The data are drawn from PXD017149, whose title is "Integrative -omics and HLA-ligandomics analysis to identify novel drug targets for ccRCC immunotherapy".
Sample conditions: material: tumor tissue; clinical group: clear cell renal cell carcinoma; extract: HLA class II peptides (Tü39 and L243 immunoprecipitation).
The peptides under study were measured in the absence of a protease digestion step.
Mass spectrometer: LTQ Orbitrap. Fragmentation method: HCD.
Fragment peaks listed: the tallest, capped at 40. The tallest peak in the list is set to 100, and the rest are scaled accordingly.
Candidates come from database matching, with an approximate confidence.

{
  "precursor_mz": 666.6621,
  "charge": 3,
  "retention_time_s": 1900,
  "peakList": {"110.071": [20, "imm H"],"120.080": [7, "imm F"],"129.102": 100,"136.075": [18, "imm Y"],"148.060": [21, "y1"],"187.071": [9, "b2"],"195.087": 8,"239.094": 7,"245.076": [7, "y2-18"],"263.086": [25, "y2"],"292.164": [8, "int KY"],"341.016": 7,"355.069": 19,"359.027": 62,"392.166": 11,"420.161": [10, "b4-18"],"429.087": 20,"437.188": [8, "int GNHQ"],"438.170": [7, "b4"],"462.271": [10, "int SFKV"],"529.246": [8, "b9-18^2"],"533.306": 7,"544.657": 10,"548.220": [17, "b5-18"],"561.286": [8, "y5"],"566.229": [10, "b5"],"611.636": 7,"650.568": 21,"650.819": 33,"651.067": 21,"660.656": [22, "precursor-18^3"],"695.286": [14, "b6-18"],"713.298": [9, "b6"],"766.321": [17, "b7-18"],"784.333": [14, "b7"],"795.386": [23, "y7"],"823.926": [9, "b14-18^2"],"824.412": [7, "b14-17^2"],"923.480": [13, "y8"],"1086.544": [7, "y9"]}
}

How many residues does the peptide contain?
It has 17 residues.

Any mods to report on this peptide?
No modification to report.

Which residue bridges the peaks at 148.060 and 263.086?
A residue mass of 115.027, that of aspartate (D), matches the observed gap of 115.026.

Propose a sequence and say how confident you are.
  EGNHQFAKYKSFKVADE: 99%